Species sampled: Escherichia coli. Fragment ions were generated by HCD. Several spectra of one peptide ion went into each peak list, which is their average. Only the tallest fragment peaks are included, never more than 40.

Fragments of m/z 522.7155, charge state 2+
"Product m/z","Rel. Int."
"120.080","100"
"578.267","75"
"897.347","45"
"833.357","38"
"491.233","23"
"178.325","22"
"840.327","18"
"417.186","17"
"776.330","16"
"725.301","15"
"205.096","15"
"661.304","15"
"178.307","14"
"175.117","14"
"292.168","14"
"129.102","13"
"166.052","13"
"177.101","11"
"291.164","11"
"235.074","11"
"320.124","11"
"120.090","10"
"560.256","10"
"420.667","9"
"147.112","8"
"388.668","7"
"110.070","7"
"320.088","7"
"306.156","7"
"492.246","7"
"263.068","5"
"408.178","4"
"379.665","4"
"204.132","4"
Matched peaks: [(175.117, "y1"), (306.156, "y2"), (491.233, "y4"), (578.267, "y5"), (725.301, "y6"), (840.327, "y7"), (420.667, "y7^2"), (897.347, "y8"), (205.096, "b2"), (320.124, "b3"), (417.186, "y3-NH3"), (560.256, "y5-H2O"), (661.304, "y6-CH4SO"), (776.330, "y7-CH4SO"), (388.668, "y7-CH4SO^2"), (833.357, "y8-CH4SO"), (177.101, "a2"), (235.074, "int M[+15.9949]S"), (263.068, "int N[+0.9840]M[+15.9949]"), (320.088, "int GN[+0.9840]M[+15.9949]"), (120.080, "F immonium")]
Proposed peptides: {"FGN[+0.9840]M[+15.9949]SGQMR": "very strong"}
Elemental formula: C41H65N13O15S2
Backbone bonds with an ion: 7 of 8
Protein match: NAD(P)H dehydrogenase (quinone) (wrbA, P0A8G6)
Position in protein: 80-88
Organism: Escherichia coli